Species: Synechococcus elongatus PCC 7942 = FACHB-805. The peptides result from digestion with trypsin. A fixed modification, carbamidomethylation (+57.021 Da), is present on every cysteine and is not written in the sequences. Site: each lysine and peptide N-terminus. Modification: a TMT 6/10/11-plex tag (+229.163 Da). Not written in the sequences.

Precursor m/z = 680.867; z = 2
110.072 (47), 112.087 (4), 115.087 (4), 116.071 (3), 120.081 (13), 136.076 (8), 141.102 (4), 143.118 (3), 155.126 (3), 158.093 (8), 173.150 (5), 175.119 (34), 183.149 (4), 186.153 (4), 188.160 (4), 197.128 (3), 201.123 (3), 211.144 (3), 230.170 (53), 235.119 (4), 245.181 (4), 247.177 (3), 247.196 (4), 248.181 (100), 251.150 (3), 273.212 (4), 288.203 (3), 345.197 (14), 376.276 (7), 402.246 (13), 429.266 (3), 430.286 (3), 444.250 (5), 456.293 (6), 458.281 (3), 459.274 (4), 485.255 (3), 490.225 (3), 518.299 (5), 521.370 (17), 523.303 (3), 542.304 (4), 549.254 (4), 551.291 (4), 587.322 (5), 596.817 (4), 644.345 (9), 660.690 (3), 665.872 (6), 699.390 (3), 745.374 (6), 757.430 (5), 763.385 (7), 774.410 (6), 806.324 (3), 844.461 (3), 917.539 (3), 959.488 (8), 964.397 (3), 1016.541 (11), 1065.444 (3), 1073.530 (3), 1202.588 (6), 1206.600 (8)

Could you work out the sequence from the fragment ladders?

Precursor m/z = 680.867, charge = 2+, neutral mass = 1359.719 Da.

y ions in order from the C-terminus, measured from water plus a proton (19.018):
y1 175.119: +156.101 = R
y2 288.203: +113.084 = L/I
y3 402.246: +114.043 = N
y(n) 774.410: +372.164 = possibly W + W
y(n) 1016.541: +242.131 = a mass that would fit E + L/I
Remaining mass between the last y ion and MH+: 344.19 = D with the terminal +229.16

b series, read from the N-terminus, beginning at a proton (1.007):
b1 345.197: +344.190 = D with the terminal +229.16
b2 458.281: +113.084 = L/I
b3 587.322: +129.041 = E
b4 644.345: +57.023 = G
b5 757.430: +113.085 = L/I
b6 844.461: +87.031 = S
b7 959.488: +115.027 = D
b8 1073.530: +114.042 = N
From the end of the b ladder to the whole peptide (MH+, less water): 269.19 = a mass that would fit L/I + R

Peptide match DIEGLSDNLR; calc. mass 1359.720 Da. Note that the steps do not separate L from I.

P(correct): 99%
Labelled peaks: 175.119 y(1), 288.203 y(2), 402.246 y(3), 774.410 y(7), 1016.541 y(9), 345.197 b(1), 458.281 b(2), 587.322 b(3), 644.345 b(4), 757.430 b(5), 844.461 b(6), 959.488 b(7), 1073.530 b(8), 158.093 y(1)-NH3, 430.286 a(2), 112.087 imm. R-NH3, 230.170 tag ion